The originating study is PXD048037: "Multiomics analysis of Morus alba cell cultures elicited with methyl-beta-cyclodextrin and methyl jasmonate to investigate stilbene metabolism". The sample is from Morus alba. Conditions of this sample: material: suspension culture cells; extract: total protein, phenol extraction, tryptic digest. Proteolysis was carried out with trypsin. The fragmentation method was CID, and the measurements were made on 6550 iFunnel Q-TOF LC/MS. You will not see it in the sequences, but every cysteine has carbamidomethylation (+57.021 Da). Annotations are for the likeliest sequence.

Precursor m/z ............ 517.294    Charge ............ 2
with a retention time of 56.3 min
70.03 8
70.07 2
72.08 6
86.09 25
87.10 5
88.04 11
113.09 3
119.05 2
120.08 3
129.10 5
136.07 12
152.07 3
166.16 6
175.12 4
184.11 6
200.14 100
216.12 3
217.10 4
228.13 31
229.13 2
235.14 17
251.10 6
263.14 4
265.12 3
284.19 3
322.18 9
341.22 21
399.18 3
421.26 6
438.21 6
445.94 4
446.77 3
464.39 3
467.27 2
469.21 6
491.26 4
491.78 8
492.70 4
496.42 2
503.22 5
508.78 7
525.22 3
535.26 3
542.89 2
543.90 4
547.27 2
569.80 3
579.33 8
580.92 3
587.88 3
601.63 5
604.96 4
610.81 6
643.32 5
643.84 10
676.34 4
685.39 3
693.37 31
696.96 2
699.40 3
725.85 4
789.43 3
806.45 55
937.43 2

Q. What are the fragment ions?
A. 72.08 Imm-V, 86.09 Imm-L/I, 87.10 Imm-L/I isotope, 120.08 Imm-F, 175.12 y1, 200.14 a2, 228.13 b2, 341.22 b3, 421.26 y3, 508.78 prec-NH3^2, 579.33 y5, 676.34 y6-NH3, 693.37 y6, 789.43 y7-NH3, 806.45 y7

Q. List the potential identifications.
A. NILNGTVFR [very strong]

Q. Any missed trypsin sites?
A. None.

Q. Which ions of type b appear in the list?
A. b2 and b3.

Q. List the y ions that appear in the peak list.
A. y1, y3, y5, y6 and y7.

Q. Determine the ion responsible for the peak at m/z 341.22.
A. Peak at m/z 341.22, assigned b3: the first 3 residues (NIL), charge 1+.